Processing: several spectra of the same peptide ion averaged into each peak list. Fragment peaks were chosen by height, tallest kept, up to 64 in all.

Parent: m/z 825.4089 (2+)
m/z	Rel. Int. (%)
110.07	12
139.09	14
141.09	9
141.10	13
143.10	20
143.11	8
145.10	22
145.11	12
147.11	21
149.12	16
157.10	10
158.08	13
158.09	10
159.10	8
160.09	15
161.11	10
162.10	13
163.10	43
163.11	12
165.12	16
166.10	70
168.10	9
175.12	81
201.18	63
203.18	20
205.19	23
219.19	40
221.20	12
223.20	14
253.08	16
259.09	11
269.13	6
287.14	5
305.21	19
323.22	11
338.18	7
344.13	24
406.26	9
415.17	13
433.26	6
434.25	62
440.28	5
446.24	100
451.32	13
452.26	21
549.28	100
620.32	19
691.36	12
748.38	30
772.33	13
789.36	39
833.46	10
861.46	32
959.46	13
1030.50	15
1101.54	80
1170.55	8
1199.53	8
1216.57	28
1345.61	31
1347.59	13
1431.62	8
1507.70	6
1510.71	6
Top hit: (+304.21)-EN(+0.98)AAGIPMDAAER, 99%
Modified residues: an iTRAQ 8-plex tag on the N-terminus and deamidation on N2
Formula: C61[13C]7H112N19[15N]O25S
Calculated monoisotopic mass: 1648.8033 Da
Share of listed intensity explained: 50%
Bond coverage: 8 of 12
Protein: Mannose-6-phosphate isomerase (manA, P00946)
Position in protein: 112-124
Peak assignments: 446.24 [y4] | 549.28 [b2] | 175.12 [y1] | 1101.54 [y11] | 434.25 [b1] | 789.36 [y7] | 861.46 [b6] | 748.38 [b5] | 1216.57 [y12] | 344.13 [PMD internal] | 620.32 [b3] | 305.21 [intact tag] | 1030.50 [y10] | 415.17 [PMDA internal] | 772.33 [y7-NH3] | 959.46 [y9] | 691.36 [b4] | 833.46 [a6] | 158.09 [y1-NH3] | 406.26 [a1] | 1199.53 [y12-NH3] | 287.14 [y2-NH3]

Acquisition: The sample analysed here came from Escherichia coli. Spectra were acquired by HCD fragmentation.